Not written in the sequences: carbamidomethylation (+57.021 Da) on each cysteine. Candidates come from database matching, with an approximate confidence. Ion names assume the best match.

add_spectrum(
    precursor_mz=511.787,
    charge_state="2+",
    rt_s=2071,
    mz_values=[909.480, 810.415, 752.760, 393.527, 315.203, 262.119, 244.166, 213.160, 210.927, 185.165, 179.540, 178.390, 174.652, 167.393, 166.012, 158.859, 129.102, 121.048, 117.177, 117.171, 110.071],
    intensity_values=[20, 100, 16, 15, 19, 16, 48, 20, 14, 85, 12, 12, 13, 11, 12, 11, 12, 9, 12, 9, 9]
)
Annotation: 129.10: y1-H2O, 185.17: a2, 213.16: b2, 244.17: y2, 262.12: int(FN), 315.20: y3, 810.42: y7, 909.48: y8
Sequence: IVSFNFAPK
P(correct): 0.99
Other contenders: none
Intensity explained: 67%; Bonds covered: 4 of 8; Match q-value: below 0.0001

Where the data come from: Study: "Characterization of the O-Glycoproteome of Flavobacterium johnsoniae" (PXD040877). Sample origin: Flavobacterium johnsoniae UW101. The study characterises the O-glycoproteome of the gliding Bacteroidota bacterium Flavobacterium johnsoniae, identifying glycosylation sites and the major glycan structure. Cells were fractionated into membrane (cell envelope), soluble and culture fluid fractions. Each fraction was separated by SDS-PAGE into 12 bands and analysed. Digestion of the proteins employed trypsin. Spectra were acquired on Orbitrap Fusion Lumos.